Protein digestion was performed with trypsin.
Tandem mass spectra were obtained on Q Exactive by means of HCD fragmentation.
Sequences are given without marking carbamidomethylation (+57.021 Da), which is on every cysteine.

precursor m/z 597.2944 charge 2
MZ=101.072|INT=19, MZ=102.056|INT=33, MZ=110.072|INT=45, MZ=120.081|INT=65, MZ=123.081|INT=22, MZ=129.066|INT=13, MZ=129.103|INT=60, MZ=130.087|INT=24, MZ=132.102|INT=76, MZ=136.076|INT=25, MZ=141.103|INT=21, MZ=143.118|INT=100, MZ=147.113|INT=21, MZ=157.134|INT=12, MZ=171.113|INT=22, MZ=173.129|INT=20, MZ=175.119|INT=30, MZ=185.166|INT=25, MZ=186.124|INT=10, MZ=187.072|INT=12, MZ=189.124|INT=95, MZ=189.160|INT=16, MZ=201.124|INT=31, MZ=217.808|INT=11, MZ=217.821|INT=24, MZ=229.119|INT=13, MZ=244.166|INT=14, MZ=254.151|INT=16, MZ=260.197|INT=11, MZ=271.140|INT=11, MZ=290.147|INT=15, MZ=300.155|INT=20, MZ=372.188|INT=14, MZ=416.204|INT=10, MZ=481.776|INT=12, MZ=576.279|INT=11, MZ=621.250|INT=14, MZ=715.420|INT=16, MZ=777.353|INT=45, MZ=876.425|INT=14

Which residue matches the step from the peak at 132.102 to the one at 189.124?
They sit 57.022 apart, and that matches glycine (G) (residue mass 57.021).

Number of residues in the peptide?
It has 10 residues.

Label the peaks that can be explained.
y1 +I 132.102, y2 +G 189.124, b2 +K[GG]E 372.188, b4 +GF 576.279, b6 +SN 777.353, b7 +V 876.425, y2-H2O 171.113, y3-H2O 300.155, imm E 102.056, imm F 120.081

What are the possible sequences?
{"K[GG]EGFSNVEGI": "99%"}

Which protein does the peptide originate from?
ATPase family gene 2 protein homolog B (AFG2B, Q9BVQ7), residues 744 to 753.

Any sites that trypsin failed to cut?
Missed cleavages: none.

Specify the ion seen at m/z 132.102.
Identity of m/z 132.102: y1 - the last residue (I), charge 1+.